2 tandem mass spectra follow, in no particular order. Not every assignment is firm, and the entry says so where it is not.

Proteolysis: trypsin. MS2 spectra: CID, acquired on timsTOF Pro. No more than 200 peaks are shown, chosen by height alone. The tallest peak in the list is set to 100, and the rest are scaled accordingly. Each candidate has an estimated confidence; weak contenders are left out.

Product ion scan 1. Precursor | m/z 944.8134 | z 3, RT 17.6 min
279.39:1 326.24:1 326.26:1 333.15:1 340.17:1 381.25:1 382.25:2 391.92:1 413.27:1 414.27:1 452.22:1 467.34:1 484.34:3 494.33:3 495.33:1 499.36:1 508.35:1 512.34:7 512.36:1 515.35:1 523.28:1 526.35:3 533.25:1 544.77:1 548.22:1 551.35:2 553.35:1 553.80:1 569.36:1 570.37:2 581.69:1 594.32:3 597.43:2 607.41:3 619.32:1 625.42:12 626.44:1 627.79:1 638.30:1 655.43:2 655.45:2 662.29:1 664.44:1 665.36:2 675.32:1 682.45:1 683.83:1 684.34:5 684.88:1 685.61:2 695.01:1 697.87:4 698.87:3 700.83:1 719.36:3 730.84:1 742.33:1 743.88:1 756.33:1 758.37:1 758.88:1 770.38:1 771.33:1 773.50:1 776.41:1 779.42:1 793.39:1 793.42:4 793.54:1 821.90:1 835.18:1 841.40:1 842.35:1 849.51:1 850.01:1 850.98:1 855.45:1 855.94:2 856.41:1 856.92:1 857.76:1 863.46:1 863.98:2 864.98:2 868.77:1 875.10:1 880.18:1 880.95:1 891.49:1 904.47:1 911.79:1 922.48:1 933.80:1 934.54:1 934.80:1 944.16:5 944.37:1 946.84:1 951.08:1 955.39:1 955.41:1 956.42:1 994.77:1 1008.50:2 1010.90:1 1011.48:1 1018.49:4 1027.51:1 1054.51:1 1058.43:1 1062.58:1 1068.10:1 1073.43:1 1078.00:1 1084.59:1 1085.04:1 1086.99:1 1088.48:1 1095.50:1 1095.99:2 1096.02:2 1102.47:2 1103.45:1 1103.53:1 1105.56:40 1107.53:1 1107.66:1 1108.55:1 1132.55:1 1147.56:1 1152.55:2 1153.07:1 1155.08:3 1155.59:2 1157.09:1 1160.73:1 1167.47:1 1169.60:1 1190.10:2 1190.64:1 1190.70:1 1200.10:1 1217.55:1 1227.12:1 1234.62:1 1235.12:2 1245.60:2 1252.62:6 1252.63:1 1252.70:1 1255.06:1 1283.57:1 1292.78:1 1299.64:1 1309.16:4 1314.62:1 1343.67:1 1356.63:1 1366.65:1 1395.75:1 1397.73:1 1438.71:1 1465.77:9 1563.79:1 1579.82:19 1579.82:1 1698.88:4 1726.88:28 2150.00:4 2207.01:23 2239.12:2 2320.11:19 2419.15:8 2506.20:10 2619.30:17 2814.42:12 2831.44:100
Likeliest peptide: VLLSVLGN[+0.9840]HQGAGFANFPSQQAASAFAK selected as M+1, 90%
Interpreted peaks: parent 2831.44, y11 1105.56, b17 1726.88, y22 2207.01, b16 1579.82, y23 2320.11, y26 2619.30, b6 625.42, y25 2506.20, b15 1465.77, y24 2419.15, b5 512.34, y8 793.42, a17 1698.88, b14^2 697.87, y21 2150.00, b6-18 607.41, y6 594.32, b23^2 1155.08, y14^2 719.36, b5-18 494.33, b23^2+i 1155.59, y7 665.36, y10 1008.50, b24-17^2 1190.10, a6 597.43, b7-18 664.44, b4 413.27, y12 1252.63, b5-18+i 495.33, y22-17^2 1095.50, b12 1190.64, y11-17^2 544.77, y5 523.28, b20-17^2 1011.48, b9 934.54, b10 1062.58, y13 1366.65, b3 326.24, y13-17^2 675.32, b7 682.45, y13^2 683.83, y12-18 1234.62

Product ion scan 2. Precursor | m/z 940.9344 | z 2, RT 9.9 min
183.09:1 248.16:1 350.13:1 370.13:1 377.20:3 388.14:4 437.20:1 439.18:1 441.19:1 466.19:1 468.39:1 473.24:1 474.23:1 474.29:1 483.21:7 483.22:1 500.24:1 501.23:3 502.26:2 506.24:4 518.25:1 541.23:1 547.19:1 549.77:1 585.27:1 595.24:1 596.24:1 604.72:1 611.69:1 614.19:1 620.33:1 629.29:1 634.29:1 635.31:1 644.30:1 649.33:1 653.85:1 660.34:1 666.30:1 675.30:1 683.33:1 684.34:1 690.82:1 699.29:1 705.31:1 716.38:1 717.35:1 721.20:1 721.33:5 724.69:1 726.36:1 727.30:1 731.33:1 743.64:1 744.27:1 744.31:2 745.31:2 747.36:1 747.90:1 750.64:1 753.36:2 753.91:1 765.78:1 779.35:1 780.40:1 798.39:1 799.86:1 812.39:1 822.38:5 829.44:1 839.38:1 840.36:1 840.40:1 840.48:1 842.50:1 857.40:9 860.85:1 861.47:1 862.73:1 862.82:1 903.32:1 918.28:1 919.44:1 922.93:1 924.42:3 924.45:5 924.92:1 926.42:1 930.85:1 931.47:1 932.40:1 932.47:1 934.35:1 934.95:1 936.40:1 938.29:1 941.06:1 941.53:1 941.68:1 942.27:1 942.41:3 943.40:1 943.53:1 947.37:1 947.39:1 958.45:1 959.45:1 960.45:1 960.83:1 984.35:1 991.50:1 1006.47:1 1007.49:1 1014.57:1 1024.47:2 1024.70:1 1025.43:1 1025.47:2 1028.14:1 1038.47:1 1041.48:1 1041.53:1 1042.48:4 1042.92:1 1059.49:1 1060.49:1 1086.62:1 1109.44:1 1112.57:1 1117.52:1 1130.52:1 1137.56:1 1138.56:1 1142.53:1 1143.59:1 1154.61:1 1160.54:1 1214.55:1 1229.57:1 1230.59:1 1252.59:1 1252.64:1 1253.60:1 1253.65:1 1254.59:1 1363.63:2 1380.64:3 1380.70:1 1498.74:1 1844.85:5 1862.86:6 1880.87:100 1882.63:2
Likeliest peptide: unassigned